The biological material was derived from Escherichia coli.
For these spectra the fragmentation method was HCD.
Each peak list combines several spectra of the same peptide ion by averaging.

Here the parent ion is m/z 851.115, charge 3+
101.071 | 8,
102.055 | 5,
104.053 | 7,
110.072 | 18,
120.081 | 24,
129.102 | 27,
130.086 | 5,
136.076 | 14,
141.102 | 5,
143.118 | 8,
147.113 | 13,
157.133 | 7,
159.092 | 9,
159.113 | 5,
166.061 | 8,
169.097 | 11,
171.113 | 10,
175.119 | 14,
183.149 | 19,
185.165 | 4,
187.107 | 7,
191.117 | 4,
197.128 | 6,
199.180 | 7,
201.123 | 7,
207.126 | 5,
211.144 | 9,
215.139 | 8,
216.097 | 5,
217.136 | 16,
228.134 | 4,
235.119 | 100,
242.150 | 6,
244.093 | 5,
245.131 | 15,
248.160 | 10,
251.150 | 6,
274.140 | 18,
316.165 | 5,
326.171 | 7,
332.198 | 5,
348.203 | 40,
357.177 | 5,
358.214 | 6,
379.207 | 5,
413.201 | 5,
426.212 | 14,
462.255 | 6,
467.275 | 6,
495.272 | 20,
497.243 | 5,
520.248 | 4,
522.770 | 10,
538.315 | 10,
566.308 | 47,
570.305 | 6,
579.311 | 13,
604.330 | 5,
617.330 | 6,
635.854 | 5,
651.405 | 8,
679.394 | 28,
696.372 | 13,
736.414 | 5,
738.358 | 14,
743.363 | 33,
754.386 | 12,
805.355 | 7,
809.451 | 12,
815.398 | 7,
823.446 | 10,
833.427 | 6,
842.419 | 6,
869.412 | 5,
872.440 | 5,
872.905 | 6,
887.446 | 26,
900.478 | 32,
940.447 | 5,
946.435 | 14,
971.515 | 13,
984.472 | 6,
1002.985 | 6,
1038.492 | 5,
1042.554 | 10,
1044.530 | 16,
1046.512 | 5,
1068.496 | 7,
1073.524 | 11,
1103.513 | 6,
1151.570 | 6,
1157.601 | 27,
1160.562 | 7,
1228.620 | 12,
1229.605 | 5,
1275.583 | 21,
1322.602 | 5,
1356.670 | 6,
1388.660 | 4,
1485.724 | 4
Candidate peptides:
  VAIANVLKEEGFIEDFKVEGDTK (prob. 60%)
Matched peaks:
- immonium E, 102.055
- immonium F, 120.081
- y1-H2O, 129.102
- y1-NH3, 130.086
- a2, 143.118
- y1, 147.113
- b2, 171.113
- y2, 248.160